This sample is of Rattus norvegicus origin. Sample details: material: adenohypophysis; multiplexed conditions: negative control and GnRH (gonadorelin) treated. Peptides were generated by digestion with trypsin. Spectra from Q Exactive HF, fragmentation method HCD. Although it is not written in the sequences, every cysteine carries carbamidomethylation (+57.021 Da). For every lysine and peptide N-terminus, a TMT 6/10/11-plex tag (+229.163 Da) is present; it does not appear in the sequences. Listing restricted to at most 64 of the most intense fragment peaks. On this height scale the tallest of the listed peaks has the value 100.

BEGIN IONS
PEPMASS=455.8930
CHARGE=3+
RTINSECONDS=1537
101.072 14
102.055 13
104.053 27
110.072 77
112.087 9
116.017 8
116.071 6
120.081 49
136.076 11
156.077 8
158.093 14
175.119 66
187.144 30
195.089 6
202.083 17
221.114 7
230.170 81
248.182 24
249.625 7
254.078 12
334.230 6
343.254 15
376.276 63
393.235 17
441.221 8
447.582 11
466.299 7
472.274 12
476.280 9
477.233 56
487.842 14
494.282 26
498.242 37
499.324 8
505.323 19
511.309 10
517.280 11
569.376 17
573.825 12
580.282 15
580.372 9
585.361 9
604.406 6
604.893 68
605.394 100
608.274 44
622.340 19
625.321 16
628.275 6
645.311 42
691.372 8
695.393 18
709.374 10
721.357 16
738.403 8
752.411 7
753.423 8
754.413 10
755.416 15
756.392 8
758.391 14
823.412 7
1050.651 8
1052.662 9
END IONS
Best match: SCMLFGHER (prob. 0.99)
Modified residues: only the fixed ones | Chemical formula: C55[13C]4H93N16[15N]O16S2 | Calculated mass: 1364.6532 Da | Precursor error: +2.9 ppm | Intensity explained: 44% | Backbone bonds with an ion: 6 of 8 | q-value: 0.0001 | Source protein: A-kinase anchor protein 11 (Akap11, Q62924) | Position in protein: 540-548 | Species: Rattus norvegicus
Assigned peaks: 102.055: immonium E, 104.053: immonium M, 110.072: immonium H, 112.087: immonium R-NH3, 120.081: immonium F, 158.093: y1-NH3, 175.119: y1, 221.114: y3 2+, 230.170: cleaved tag, 249.625: y4 2+, 441.221: y3, 477.233: b2, 498.242: y4, 580.282: a3, 608.274: b3, 645.311: y5, 721.357: b4, 758.391: y6